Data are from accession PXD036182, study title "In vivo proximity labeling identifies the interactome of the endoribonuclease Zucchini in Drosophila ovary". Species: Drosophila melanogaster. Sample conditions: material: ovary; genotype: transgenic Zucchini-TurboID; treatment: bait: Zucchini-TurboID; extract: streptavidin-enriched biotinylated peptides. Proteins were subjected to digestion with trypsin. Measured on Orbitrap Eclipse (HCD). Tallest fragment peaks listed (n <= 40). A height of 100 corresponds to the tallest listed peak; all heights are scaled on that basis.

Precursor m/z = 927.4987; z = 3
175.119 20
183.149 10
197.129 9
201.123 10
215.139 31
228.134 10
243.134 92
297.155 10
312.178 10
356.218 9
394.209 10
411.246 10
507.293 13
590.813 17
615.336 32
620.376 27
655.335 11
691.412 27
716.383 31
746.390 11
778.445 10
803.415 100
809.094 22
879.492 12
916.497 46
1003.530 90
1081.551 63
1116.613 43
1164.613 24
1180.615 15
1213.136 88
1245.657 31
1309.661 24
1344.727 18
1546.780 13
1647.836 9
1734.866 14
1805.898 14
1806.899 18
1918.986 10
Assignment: LELPPAQLLASTSDVELSLSTGFVHR 0.99
Mods: none
Elemental formula: C124H202N32O40
Theoretical neutral mass: 2779.4756 Da
Precursor error: -0.5 ppm
Neutral mass: 2779.474 Da
Annotated peaks: 803.42 y7, 243.13 b2, 1003.53 y9, 1213.14 y23²⁺, 916.50 y8, 1116.61 y10, 615.34 y5, 716.38 y6, 1245.66 y11, 215.14 a2, 620.38 int(PPAQLL), 1164.61 y22²⁺, 809.09 y23³⁺, 175.12 y1, 1344.73 y12, 1806.90 y17 M+1, 1734.87 y16, 1805.90 y17, 507.29 int(PPAQL), 1546.78 y14, 312.18 y2, 394.21 int(PPAQ), 1918.99 y18, 201.12 int(LS), 411.25 y3, 297.16 int(PAQ), 1647.84 y15, 356.22 b3